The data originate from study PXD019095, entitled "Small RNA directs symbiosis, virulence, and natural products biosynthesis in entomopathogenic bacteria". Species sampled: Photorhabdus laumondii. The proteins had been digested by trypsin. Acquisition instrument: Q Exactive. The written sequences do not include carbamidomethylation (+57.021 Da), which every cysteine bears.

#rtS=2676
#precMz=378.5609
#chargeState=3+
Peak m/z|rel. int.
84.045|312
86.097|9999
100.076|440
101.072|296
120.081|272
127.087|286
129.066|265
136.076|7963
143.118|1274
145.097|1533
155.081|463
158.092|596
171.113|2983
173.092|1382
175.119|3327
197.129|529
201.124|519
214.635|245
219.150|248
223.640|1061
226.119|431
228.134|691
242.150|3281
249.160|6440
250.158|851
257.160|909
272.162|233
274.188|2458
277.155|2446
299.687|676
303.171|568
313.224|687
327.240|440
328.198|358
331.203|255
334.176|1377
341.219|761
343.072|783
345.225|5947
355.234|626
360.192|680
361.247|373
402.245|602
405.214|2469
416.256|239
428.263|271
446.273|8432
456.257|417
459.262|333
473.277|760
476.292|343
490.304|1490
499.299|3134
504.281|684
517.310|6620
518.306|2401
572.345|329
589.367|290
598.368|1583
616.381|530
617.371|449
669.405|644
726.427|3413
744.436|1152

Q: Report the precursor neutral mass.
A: 1132.661 Da; that is (m/z − 1.00728) times 3.

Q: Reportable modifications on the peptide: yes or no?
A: The answer is no.

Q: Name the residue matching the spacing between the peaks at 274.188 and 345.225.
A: gap=71.037; residue=alanine (A); residue mass=71.037

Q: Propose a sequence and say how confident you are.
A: LYLGAVATAVR
Assignment confidence: secure

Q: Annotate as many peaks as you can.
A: 86.10 (imm(L/I)), 101.07 (internal GA-CO), 129.07 (internal GA), 136.08 (imm(Y)), 143.12 (internal LG-CO), 145.10 (internal AT-CO), 155.08 (internal AT-H2O), 158.09 (y1-NH3), 171.11 (internal LG), 173.09 (internal AT), 175.12 (y1), 214.64 (y4-H2O^2+), 223.64 (y4^2+), 228.13 (internal GAV), 242.15 (internal LGA), 249.16 (a2), 257.16 (y2-NH3), 272.16 (internal VAT), 274.19 (y2), 277.16 (b2), 299.69 (y6-H2O^2+), 328.20 (y3-NH3), 334.18 (internal YLG), 341.22 (internal LGAV), 345.23 (y3), 405.21 (internal YLGA), 428.26 (y4-H2O), 446.27 (y4), 499.30 (y5-H2O), 517.31 (y5), 518.31 (y5 iso1), 589.37 (a6), 598.37 (y6-H2O), 616.38 (y6), 617.37 (b6), 669.41 (y7-H2O), 726.43 (y8-H2O), 744.44 (y8)